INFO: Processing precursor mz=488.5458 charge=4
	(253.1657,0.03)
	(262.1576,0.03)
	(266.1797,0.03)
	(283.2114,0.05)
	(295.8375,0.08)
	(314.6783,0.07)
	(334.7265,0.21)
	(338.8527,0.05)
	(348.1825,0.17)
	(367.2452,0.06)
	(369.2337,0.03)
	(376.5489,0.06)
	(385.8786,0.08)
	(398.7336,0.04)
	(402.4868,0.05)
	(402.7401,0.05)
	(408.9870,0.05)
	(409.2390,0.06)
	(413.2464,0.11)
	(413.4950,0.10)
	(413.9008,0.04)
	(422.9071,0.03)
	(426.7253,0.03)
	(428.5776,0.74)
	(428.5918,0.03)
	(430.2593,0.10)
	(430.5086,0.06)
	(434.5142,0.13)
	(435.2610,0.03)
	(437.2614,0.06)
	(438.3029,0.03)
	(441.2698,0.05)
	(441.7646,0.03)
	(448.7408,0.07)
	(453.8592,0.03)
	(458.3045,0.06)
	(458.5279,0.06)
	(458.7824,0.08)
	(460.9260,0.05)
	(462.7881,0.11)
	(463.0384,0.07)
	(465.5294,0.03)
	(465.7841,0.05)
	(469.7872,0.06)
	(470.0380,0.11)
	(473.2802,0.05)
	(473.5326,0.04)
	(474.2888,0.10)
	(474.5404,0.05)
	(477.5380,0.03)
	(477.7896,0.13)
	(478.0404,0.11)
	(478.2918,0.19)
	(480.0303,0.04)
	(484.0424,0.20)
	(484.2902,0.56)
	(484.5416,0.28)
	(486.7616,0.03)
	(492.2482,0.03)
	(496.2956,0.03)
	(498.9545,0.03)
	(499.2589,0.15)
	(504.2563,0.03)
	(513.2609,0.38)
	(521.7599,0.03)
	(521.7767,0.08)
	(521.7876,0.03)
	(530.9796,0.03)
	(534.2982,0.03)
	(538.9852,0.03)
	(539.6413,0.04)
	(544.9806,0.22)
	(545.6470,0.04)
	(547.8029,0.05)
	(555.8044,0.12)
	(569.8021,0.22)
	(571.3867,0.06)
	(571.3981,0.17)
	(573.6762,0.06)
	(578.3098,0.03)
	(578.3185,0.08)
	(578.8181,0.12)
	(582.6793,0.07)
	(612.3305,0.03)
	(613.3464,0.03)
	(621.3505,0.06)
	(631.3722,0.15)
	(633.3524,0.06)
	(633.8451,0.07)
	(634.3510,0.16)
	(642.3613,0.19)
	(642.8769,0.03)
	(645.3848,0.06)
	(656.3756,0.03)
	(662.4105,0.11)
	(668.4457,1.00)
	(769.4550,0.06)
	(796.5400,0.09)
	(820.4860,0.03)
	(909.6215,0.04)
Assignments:
- 458.30: y_4
- 571.40: y_5
- 668.45: y_6
- 334.73: y_6++
- 796.54: y_7
- 266.18: y_7+++
- 909.62: y_8
- 662.41: y_11++
- 769.46: y_13++
- 314.68: b_5++
- 262.16: b_6+++
- 521.78: b_8++
- 348.18: b_8+++
- 578.32: b_9++
- 385.88: b_9+++
- 642.36: b_10++
- 428.58: b_10+++
- 460.93: b_11+++
- 496.30: b_4-NH3
- 448.74: b_7-NH3++
- 513.26: b_8-NH3++
- 569.80: b_9-NH3++
- 633.35: b_10-H2O++
- 633.85: b_10-NH3++
- 484.04: prec-H2O++++
- 484.29: prec-NH3++++
- 367.25: int. PIR
- 484.54: prec-NH3++++ M+1
Match: RRTVDREELKPIRLLG (0.99)
Monoisotopic mass: 1950.1487 Da | Mass error: +2.8 ppm

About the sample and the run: organism=Mus musculus. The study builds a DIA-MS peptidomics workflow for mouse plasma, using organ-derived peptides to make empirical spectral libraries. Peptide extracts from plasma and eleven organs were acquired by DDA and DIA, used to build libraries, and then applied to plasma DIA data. Recorded for this sample: material: kidney; extract: endogenous peptide extract. Data were acquired on peptides that had not been treated with a protease. Source instrument: timsTOF HT.